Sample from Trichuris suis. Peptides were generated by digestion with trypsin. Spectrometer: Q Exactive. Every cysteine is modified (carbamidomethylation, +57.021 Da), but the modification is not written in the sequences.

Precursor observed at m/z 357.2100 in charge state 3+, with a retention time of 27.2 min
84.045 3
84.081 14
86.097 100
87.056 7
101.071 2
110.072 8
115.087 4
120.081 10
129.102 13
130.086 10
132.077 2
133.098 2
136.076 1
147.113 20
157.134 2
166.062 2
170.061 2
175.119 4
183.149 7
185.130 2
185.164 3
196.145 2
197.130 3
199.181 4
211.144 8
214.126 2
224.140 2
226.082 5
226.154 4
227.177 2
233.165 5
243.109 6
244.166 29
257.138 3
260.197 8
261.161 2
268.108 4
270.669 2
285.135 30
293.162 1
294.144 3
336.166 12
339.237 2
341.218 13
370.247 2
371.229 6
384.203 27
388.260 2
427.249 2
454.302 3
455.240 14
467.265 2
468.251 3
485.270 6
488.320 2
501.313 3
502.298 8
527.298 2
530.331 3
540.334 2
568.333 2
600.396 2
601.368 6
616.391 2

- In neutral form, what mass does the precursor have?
  1068.608 Da, found by subtracting 1.00728 from the m/z and multiplying the difference by 3.

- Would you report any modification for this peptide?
  No, there is none to report.

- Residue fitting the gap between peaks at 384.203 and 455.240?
  Peak-to-peak difference 71.037; matches alanine (A), residue mass 71.037.

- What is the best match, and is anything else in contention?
  1. FHVAINQLK, confident

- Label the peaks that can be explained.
  84.05 immonium Q-NH3; 84.08 immonium K-NH3; 86.10 immonium L/I; 87.06 immonium N; 101.07 immonium Q; 110.07 immonium H; 120.08 immonium F; 129.10 y_1-H2O; 130.09 y_1-NH3; 147.11 y_1; 157.13 AI-CO internal; 185.13 AI internal; 243.11 NQ internal; 257.14 a_2; 260.20 y_2; 285.14 b_2; 370.25 y_3-H2O; 371.23 y_3-NH3; 384.20 b_3; 427.25 a_4; 455.24 b_4; 485.27 y_4-NH3; 502.30 y_4

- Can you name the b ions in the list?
  b2, b3 and b4.

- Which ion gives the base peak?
  The peak at m/z 86.097 is immonium L/I: the immonium ion of leucine or isoleucine.

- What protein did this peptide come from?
  Tyrosinase copper-binding domain-containing protein (M513_03173, A0A085N949), residues 152 to 160.

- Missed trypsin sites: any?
  Count: 0.